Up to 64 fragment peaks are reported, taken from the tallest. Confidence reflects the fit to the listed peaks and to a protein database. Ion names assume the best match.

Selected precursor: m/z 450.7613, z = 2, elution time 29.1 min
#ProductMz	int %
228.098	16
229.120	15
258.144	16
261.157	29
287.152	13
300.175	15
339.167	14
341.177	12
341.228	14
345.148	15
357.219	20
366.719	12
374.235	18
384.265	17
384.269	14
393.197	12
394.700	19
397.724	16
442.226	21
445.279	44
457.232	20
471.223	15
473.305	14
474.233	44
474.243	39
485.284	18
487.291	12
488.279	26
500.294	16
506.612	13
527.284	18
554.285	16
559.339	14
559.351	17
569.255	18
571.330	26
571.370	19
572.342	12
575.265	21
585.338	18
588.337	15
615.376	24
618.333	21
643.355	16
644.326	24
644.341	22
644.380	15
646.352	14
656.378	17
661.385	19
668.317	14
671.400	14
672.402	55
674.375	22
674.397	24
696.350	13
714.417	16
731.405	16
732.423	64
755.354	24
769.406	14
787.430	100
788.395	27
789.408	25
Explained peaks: 261.157: y2 +NK, 374.235: y3 +I, 445.279: y4 +A, 615.376: y6 +GI, 672.402: y7 +G, 787.430: y8 +D, 229.120: b2 +LD, 527.284: b6, 357.219: y3-NH3, 769.406: y8-H2O, 258.144: a3
Assignment: LDGGIAINK
Posterior probability: 99%
Alternative assignments: none
Calculated monoisotopic mass: 899.5076 Da
Share of listed intensity explained: 26%
Bond coverage: 6 of 8
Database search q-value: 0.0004
Precursor neutral mass: 899.508 Da

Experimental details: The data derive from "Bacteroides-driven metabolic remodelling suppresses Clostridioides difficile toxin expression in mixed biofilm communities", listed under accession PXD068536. The sample was taken from Phocaeicola dorei CL02T00C15. Protease used: trypsin. Instrument: timsTOF Pro.